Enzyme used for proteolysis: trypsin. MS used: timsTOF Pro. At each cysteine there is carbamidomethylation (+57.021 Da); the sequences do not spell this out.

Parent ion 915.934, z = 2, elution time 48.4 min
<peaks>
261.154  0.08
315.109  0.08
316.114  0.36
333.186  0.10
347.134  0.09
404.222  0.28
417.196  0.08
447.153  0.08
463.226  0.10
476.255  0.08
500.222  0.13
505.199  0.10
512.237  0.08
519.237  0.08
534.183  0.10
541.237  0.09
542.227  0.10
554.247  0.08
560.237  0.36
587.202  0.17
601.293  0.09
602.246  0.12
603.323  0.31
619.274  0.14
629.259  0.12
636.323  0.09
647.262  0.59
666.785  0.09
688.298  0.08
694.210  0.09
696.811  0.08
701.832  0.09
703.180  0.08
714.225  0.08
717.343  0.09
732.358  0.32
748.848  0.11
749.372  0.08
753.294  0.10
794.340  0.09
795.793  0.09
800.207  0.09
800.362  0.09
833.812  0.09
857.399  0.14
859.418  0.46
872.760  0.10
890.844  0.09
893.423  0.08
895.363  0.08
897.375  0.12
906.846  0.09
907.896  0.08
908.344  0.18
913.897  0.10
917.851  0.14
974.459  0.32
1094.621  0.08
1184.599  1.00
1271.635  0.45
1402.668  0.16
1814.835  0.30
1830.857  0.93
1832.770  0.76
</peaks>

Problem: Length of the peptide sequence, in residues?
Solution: 17 residues.

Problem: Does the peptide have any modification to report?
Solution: None to report.

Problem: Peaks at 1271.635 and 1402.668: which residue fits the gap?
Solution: The peaks are 131.033 apart, matching methionine (M) with residue mass 131.040.

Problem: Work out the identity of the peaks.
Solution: y(3) 333.186, y(4) 404.222, y(6) 603.323, y(7) 732.358, y(9) 974.459, y(11) 1184.599, y(12) 1271.635, y(12)++ 636.323, y(13) 1402.668, y(13)++ 701.832, b(3) 316.114, b(5) 560.237, b(6) 647.262, b(8) 857.399, y(14)-H2O++ 749.372, b(5)-H2O 542.227, b(6)-H2O 629.259, a(6) 619.274, p 1830.857

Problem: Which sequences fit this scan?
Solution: GEELMSPLNQEQAASAR
Assignment confidence: 99%

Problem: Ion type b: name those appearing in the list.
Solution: b3, b5, b6 and b8.